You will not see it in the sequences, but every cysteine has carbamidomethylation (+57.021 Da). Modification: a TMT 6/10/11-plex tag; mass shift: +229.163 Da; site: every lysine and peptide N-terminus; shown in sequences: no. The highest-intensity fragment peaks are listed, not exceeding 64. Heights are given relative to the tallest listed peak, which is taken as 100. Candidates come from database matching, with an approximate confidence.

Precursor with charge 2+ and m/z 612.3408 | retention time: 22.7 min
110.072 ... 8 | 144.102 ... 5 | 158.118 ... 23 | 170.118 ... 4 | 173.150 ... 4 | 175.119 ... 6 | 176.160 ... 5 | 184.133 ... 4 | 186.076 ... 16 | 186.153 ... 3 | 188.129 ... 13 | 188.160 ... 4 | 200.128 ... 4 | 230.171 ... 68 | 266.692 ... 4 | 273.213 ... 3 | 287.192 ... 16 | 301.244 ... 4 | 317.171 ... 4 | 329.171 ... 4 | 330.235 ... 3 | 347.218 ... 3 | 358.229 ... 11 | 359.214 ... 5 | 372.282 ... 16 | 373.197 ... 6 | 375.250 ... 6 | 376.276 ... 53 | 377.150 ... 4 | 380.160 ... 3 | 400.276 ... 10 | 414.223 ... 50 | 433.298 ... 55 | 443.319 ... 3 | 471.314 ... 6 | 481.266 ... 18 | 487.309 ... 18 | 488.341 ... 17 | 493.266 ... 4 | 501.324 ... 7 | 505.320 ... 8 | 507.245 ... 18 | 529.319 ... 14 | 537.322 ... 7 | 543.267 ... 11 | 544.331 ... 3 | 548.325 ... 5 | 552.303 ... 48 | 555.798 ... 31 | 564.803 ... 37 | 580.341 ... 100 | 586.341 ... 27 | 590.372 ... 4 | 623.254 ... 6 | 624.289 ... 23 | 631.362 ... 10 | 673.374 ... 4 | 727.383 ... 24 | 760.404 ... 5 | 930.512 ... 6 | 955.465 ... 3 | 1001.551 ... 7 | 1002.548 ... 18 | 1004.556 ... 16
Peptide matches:
1. GIEM[Oxidation]DGK: 98%
Chemical formula: C46[13C]8H92N10[15N]2O17S; Bond coverage: 6 of 6; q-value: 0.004; Protein's organism: Mus musculus
Fragment ions: {"230.171": "tag ion", "287.192": "b1", "372.282": "a2", "376.276": "y1", "400.276": "b2", "433.298": "y2", "501.324": "a3", "529.319": "b3", "548.325": "y3", "580.341": "parent-CH4SO++", "631.362": "y4-CH4SO", "727.383": "b5-CH4SO", "760.404": "y5-CH4SO"}

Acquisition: Sample origin: Mus musculus. The sample: strain: C57BL/6 background; material: tibialis anterior muscle; health: mixed: healthy and Duchenne muscular dystrophy models; time: 80 weeks of age; multiplexed genotypes: wild type, mdx, mdx52 (3 mice each); fraction: IEF fraction 41. Digestion enzyme: trypsin. For these measurements the instrument was Q Exactive and fragmentation was done by HCD.